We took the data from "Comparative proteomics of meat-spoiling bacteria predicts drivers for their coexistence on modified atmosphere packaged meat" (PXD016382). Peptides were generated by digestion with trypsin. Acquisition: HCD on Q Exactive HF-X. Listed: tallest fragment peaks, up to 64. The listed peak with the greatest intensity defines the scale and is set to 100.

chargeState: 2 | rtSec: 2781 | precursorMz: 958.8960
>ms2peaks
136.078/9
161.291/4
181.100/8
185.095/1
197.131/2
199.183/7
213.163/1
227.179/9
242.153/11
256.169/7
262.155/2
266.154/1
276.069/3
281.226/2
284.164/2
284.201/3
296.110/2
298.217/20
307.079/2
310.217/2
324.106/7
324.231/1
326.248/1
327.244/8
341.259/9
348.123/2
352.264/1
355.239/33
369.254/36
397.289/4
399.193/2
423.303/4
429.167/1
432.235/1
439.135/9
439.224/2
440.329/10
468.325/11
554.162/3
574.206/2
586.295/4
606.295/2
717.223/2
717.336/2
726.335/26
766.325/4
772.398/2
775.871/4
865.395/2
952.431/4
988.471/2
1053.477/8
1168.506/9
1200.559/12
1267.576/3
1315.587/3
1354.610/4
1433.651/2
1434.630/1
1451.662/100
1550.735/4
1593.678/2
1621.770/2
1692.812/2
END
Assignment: YC[Carbamidomethyl]DYDPDTDSVFYEK, fairly high, 90%
PTMs: carbamidomethylation on C2
Chemical formula: C85H113N17O32S
Monoisotopic mass: 1915.7458 Da
Mass error: +16.5 ppm
Share of listed intensity explained: 12%
Backbone bonds with an ion: 8 of 14
Protein: HD domain-containing protein (ywfO, A0A1D2L269)
Organism: Brochothrix thermosphacta
Peaks accounted for: 439.224 is y(3); 586.295 is y(4); 772.398 is y(6); 988.471 is y(8); 1200.559 is y(10); 1315.587 is y(11); 1593.678 is y(13); 324.106 is b(2); 439.135 is b(3); 717.223 is b(5); 296.110 is a(2); 136.078 is Imm-Y